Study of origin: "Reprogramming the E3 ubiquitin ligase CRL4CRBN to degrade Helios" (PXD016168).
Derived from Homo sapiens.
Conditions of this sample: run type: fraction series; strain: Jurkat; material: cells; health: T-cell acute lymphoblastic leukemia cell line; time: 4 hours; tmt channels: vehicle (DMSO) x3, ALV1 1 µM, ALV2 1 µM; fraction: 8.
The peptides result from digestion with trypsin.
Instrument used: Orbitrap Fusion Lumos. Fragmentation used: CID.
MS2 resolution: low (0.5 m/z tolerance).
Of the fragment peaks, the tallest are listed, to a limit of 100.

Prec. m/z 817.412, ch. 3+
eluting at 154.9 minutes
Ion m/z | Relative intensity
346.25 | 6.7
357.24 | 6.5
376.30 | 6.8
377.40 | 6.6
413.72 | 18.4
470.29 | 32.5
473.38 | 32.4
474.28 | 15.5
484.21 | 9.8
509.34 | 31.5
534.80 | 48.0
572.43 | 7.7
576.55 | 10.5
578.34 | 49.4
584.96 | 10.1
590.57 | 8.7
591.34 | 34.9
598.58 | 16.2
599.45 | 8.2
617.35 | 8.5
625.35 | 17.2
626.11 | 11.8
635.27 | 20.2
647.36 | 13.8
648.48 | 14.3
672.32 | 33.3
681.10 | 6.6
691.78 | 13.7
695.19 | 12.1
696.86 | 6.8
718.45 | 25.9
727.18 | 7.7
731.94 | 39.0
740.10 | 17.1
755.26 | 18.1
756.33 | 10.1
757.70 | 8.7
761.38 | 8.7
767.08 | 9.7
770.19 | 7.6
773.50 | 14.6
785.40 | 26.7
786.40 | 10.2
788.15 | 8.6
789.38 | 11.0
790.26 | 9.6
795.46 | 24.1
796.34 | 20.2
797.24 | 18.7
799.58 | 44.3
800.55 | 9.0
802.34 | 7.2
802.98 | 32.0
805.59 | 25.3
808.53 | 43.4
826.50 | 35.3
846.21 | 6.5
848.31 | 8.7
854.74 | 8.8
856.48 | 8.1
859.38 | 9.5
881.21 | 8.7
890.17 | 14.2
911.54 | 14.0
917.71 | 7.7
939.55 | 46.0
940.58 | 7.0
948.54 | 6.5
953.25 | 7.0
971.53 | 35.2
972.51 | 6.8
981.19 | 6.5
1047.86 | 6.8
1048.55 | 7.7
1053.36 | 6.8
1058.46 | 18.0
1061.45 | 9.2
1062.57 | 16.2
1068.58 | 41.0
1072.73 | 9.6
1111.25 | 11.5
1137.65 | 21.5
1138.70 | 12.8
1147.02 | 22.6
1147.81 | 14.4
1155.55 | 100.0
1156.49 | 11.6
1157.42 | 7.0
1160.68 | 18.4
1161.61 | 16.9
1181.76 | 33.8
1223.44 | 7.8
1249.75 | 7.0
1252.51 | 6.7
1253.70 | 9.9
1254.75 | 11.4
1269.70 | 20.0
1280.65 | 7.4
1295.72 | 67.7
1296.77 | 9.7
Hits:
1. [TMT6plex]-FYSQAIELNPSN[Deamidated]AIYYGNR, high
Modified residues: a TMT 6/10/11-plex tag on the N-terminus and deamidation on N12 | Chemical formula: C109[13C]4H165N26[15N]O34 | Share of listed intensity explained: 40% | Cleavages seen: 12 of 18 | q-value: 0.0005 | Protein match: Serine/threonine-protein phosphatase 5 (PPP5C, P53041) | Protein's organism: Homo sapiens | Precursor neutral mass: 2449.214 Da | Order taken from the database: F1-A5, G17-R19
Peak labels:
346.25  y3
509.34  y4
578.34  y10^2
635.27  y11^2
648.48  b9^2
672.32  y5
691.78  y12^2
696.86  b10^2
785.40  y6
786.40  y6+i
826.50  b5
856.48  y7
890.17  b14^2
911.54  a6
939.55  b6
940.58  b6+i
971.53  y8
972.51  y8+i
1058.46  y9
1068.58  b7
1072.73  b17-18^2
1155.55  y10
1156.49  y10+i
1181.76  b8
1269.70  y11
1295.72  b9
1296.77  b9+i